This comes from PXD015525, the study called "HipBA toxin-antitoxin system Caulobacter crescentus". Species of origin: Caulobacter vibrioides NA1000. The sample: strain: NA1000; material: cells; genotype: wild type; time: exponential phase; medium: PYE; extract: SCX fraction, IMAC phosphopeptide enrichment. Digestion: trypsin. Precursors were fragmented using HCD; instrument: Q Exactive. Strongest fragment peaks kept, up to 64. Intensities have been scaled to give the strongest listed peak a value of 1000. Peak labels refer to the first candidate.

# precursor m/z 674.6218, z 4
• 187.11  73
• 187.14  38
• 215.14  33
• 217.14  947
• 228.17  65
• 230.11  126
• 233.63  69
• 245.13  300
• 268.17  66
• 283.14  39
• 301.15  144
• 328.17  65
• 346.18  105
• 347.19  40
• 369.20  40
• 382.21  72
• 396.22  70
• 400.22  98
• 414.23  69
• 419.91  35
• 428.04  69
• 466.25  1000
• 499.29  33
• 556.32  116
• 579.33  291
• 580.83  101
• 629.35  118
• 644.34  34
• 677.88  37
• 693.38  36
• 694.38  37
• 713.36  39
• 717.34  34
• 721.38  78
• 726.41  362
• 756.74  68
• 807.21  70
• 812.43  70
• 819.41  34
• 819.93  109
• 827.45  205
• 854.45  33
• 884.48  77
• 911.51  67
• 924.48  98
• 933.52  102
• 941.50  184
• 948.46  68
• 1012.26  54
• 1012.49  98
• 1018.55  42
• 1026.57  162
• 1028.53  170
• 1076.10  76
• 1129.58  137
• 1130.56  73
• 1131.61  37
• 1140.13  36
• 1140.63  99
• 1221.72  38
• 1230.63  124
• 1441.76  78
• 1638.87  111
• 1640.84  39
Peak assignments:
y3 +GHR: 369.20
y4 +P: 466.25
y4^2: 233.63
y5 +L: 579.33
y6 +F: 726.41
y7 +T: 827.45
y7^2: 414.23
y8 +N: 941.50
y9 +S: 1028.53
y10 +T: 1129.58
y11 +T: 1230.63
y15: 1638.87
y15^2: 819.93
y17^2 +VK: 933.52
y19^2 +SV: 1026.57
y20^2 +V: 1076.10
y22^2 +GA: 1140.13
b2 +ML: 245.13
b3 +T: 346.18
b7: 644.34
y8-NH3: 924.48
y22-NH3^2: 1131.61
b3-H2O: 328.17
b8-H2O: 713.36
b9-H2O: 812.43
b10-H2O: 911.51
a2: 217.14
internal VS: 187.11
internal LT-CO: 187.14
internal LT: 215.14
internal VK: 228.17
internal TAG: 230.11
internal LPG: 268.17
internal TAGA: 301.15
Candidate sequences:
#1 MLTAGAVSVVKPTPITTSNTFLPGHR 99%
Theoretical neutral mass: 2694.4527 Da; Precursor error: +2.0 ppm; Intensity explained: 75%; Source protein: Acyl esterase protein (CCNA_00989, A0A0H3C6W3); Neutral mass: 2694.458 Da